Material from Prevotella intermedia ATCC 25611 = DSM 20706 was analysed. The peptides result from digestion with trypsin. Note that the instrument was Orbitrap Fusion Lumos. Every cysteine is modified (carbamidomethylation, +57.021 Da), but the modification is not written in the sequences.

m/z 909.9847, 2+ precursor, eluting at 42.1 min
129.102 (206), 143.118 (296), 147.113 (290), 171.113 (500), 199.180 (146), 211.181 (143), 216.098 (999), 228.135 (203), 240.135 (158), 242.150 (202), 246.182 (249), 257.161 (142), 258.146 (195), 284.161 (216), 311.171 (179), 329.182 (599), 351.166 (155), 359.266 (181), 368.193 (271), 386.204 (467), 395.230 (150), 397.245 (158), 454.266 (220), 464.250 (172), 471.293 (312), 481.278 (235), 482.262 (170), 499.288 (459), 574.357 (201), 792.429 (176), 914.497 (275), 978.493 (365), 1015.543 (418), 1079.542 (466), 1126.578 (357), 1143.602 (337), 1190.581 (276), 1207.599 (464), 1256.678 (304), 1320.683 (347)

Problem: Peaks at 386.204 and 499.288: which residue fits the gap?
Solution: Difference 113.084, in line with leucine or isoleucine (L/I) (residue mass 113.084).

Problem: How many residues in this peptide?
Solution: Peptide length = 17 residues.

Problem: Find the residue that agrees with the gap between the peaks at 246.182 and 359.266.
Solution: That is a gap of 113.084, so it matches leucine or isoleucine (L/I) (residue mass 113.084).

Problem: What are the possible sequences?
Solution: GISQLIQTGEAM[Oxidation]NTIVK
Confidence in the match: confident

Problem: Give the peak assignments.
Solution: y_1-H2O (129.10), a_2 (143.12), y_1 (147.11), b_2 (171.11), SQ internal (216.10), b_3-H2O (240.14), QL internal (242.15), y_2 (246.18), b_3 (258.15), ISQ-H2O internal (311.17), ISQ internal (329.18), y_3 (359.27), b_4-H2O (368.19), b_4 (386.20), a_5 (471.29), b_5-H2O (481.28), b_5-NH3 (482.26), b_5 (499.29), y_5 (574.36), y_7 (792.43), y_9-CH4SO (914.50), y_9 (978.49), y_10-CH4SO (1015.54), y_10 (1079.54), y_11-CH4SO (1143.60), y_11-NH3 (1190.58), y_11 (1207.60), y_12-CH4SO (1256.68), y_12 (1320.68)

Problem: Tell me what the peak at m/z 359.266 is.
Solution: At m/z 359.266 the ion is y_3, which denotes the last 3 residues (IVK), charge 1+.

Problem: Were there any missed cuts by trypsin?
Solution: No, none.

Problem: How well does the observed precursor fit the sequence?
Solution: The error is -0.5 ppm, given a calculated m/z of 909.9851.